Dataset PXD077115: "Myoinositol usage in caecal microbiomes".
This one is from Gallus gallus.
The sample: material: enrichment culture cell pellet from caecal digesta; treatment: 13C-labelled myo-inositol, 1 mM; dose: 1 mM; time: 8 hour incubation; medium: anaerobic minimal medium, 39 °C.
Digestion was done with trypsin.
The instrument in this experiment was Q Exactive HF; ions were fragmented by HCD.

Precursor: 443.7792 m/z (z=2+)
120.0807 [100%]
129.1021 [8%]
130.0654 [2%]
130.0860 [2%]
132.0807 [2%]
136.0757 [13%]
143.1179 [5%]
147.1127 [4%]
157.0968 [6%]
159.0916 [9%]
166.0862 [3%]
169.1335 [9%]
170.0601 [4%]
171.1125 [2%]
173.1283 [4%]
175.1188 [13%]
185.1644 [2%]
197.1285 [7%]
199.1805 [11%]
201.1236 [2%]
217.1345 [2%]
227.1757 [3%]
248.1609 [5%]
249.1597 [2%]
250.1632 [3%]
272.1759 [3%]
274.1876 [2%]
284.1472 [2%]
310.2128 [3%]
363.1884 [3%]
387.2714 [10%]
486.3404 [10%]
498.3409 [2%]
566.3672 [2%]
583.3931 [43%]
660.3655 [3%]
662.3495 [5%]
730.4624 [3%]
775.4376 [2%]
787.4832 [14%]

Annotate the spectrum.
120.0807 immonium F, 129.1021 a2, 157.0968 b2, 169.1335 internal PV-CO, 175.1188 y1, 197.1285 internal PV, 274.1876 y2, 310.2128 internal PVL, 387.2714 y3, 486.3404 y4, 566.3672 y5-NH3, 583.3931 y5, 730.4624 y6, 787.4832 y7

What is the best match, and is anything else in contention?
1. VGFPVLVR: 0.90

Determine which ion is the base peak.
What appears at m/z 120.0807 is immonium F, namely the immonium ion of phenylalanine.

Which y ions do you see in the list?
y1, y2, y3, y4, y5, y6 and y7.

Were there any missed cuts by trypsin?
No missed sites.

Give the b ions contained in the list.
b2.